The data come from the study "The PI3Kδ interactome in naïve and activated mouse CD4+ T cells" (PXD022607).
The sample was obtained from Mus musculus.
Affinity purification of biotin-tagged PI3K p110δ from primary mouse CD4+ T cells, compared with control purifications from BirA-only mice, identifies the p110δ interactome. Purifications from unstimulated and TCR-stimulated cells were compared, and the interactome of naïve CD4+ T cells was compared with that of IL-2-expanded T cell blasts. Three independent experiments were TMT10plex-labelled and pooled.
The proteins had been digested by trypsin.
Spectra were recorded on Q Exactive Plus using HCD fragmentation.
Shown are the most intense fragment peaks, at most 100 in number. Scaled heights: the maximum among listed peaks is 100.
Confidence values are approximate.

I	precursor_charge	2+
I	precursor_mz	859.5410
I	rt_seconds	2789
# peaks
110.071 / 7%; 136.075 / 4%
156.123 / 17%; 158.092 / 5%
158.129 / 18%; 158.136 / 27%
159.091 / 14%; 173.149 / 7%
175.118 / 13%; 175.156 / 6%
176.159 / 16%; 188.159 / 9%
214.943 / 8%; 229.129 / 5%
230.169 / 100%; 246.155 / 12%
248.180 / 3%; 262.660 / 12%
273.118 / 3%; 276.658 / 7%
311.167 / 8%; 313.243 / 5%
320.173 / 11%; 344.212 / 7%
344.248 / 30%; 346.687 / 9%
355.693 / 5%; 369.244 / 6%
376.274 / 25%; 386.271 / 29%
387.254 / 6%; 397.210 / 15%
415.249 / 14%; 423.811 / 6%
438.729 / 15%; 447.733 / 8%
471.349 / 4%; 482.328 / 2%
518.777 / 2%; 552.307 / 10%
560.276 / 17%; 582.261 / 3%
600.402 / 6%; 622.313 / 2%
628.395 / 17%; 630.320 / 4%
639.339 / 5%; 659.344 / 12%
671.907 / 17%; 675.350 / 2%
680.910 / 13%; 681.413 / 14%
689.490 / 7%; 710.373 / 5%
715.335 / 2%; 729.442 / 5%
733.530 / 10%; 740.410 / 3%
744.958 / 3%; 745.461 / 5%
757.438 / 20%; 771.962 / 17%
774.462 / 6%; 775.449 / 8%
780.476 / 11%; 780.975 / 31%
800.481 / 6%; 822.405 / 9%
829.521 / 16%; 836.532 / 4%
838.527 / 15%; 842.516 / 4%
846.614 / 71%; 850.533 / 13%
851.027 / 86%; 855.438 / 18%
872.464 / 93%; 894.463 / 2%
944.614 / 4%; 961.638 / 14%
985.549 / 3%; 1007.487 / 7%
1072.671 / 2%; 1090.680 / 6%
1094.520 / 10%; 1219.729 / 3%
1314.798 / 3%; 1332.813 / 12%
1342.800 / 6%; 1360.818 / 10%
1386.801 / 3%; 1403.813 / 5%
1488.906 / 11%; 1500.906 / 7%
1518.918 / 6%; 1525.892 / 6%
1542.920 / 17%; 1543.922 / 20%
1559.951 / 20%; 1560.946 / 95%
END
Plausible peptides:
1) (tmt)-RLEEDLK(tmt)K(tmt) (0.99)
Mods: a TMT 6/10/11-plex tag on the N-terminus, a TMT 6/10/11-plex tag on K7 and a TMT 6/10/11-plex tag on K8; Calculated mass: 1717.0707 Da; Error: -1.9 ppm; Bond coverage: 7 of 7; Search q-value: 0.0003; From protein: Phosphatidylinositol 3-kinase regulatory subunit alpha (Pik3r1, P26450); Taxon: Mus musculus; Observed mass: 1717.067 Da; Stretches of unproven order: none
Assigned peaks: 376.274 -> y1; 733.530 -> y2; 846.614 -> y3; 961.638 -> y4; 1090.680 -> y5; 1219.729 -> y6; 1332.813 -> y7; 386.271 -> b1; 628.395 -> b3; 757.438 -> b4; 872.464 -> b5; 985.549 -> b6; 1342.800 -> b7; 671.907 -> b7^2; 944.614 -> y4-NH3; 1072.671 -> y5-H2O; 1314.798 -> y7-H2O; 482.328 -> b2-NH3; 740.410 -> b4-NH3; 855.438 -> b5-NH3; 600.402 -> a3; 729.442 -> a4; 850.533 -> parent-H2O^2; 851.027 -> parent-NH3^2; 230.169 -> cleaved tag